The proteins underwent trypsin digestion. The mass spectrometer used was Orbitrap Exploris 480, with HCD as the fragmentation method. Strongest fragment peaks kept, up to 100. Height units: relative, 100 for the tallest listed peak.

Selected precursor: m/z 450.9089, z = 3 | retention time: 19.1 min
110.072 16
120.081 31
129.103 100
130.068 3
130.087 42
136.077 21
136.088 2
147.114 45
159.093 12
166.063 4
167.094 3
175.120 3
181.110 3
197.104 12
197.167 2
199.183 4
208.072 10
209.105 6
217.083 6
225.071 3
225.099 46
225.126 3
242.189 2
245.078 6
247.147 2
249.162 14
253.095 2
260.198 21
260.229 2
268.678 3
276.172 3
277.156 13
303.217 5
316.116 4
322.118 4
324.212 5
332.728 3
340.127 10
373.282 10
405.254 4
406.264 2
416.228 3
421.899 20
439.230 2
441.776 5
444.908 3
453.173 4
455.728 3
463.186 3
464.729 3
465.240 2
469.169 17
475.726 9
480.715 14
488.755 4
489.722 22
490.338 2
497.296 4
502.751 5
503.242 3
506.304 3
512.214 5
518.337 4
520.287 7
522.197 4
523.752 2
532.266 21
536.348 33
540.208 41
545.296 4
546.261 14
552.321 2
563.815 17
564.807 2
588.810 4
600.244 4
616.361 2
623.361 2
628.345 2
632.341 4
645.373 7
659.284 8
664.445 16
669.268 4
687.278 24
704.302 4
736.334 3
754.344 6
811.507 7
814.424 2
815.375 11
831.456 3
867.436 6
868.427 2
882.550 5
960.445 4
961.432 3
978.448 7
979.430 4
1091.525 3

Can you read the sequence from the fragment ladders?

Charge 3+ and m/z 450.9089 put the neutral mass of the precursor at 1349.705 Da.

y series, C-terminal end first, starting from the mass of water plus a proton (19.018):
y1 147.114: +128.096 = K
y2 260.198: +113.084 = L/I
y3 373.282: +113.084 = L/I
y4 536.348: +163.066 = Y
y5 664.445: +128.097 = K
y6 811.507: +147.062 = F
y7 882.550: +71.043 = A
Step from the last y ion to MH+: 468.16 = an open gap

Starting from a proton (1.007), the b series reads from the N-terminus:
b2 225.099: +224.092 = a gap that could be H + S
b3 340.127: +115.028 = D
b4 469.169: +129.042 = E
b5 540.208: +71.039 = A
b6 687.278: +147.070 = F
b7 815.375: +128.097 = K
b8 978.448: +163.073 = Y
b9 1091.525: +113.077 = L/I
The gap from the last b ion to the whole peptide (MH+, less water) is 241.18, which corresponds to a gap that could be K + L/I

These singly charged ions give only part of the sequence: {224.092}DEAFKYLLK. Any L could be I.

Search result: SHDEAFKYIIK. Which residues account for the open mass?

Gap 224.092 -> SH (224.091)
Calculated mass 1349.698 Da; observed 1349.705 Da.

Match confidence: confident
Annotated peaks: 110.072 [immonium H], 120.081 [immonium F], 129.103 [y1-H2O], 130.087 [y1-NH3], 136.077 [immonium Y], 147.114 [y1], 197.104 [a2], 217.083 [int(DE-CO)], 225.099 [b2], 242.189 [y2-H2O], 245.078 [int(DE)], 249.162 [int(YI-CO)], 253.095 [int(HD)], 260.198 [y2], 268.678 [y4++], 276.172 [int(FK)], 277.156 [int(YI)], 316.116 [int(DEA)], 322.118 [b3-H2O], 324.212 [y5-NH3++], 332.728 [y5++], 340.127 [b3], 373.282 [y3], 405.254 [int(KYI)], 406.264 [y6++], 421.899 [y10+++], 441.776 [y7++], 444.908 [p-H2O+++], 453.173 [int(HDEA)], 463.186 [int(DEAF)], 469.169 [b4], 480.715 [b8-H2O++], 489.722 [b8++], 497.296 [y8-H2O++], 506.304 [y8++], 512.214 [a5], 518.337 [y4-H2O], 522.197 [b5-H2O], 536.348 [y4], 540.208 [b5], 546.261 [b9++], 552.321 [int(FKYI)], 563.815 [y9++], 632.341 [y10++], 659.284 [a6], 664.445 [y5], 669.268 [b6-H2O], 687.278 [b6], 811.507 [y6], 815.375 [b7], 882.550 [y7], 978.448 [b8], 1091.525 [b9]